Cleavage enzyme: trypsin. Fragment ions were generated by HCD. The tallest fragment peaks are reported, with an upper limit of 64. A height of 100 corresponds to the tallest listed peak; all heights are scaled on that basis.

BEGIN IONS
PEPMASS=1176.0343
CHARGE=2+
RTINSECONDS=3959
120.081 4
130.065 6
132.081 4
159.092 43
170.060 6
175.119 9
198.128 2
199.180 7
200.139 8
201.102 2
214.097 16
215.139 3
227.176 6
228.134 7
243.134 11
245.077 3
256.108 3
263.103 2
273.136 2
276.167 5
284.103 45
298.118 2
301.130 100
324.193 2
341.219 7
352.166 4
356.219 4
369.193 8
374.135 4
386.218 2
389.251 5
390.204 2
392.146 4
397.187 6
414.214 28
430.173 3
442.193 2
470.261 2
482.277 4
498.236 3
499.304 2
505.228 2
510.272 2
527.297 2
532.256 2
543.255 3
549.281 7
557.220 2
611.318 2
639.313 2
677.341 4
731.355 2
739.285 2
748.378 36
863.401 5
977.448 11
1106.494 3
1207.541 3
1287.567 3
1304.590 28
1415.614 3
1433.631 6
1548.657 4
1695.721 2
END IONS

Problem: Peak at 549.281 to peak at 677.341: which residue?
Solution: Gap: 128.060 | Match: glutamine (Q) | Residue mass: 128.059

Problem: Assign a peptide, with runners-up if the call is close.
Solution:
1. WNILEFDEPTENDAQC[Carbamidomethyl]LTR - firm

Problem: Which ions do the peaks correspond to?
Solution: imm(F) (120.081), imm(W) (159.092), y1 (175.119), internal IL-28 (199.180), internal NI-28 (200.139), internal LT (215.139), internal IL (227.176), internal NI (228.134), internal LE (243.134), internal DE (245.077), internal FD (263.103), a2 (273.136), y2 (276.167), b2-17 (284.103), b2 (301.130), internal NIL (341.219), internal ILE (356.219), internal EFD-18 (374.135), a3 (386.218), y3 (389.251), internal LEF (390.204), internal EFD (392.146), b3-17 (397.187), b3 (414.214), internal PTEN (442.193), internal NILE (470.261), a4 (499.304), internal LEFD (505.228), b4-17 (510.272), b4 (527.297), y4-17 (532.256), y4 (549.281), internal PTEND (557.220), b5-17 (639.313), y5 (677.341), y6-17 (731.355), y6 (748.378), y7 (863.401), y8 (977.448), y9 (1106.494), y10 (1207.541), y11-17 (1287.567), y11 (1304.590), y12-18 (1415.614), y12 (1433.631), y13 (1548.657), y14 (1695.721)

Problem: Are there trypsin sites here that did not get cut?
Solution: Zero.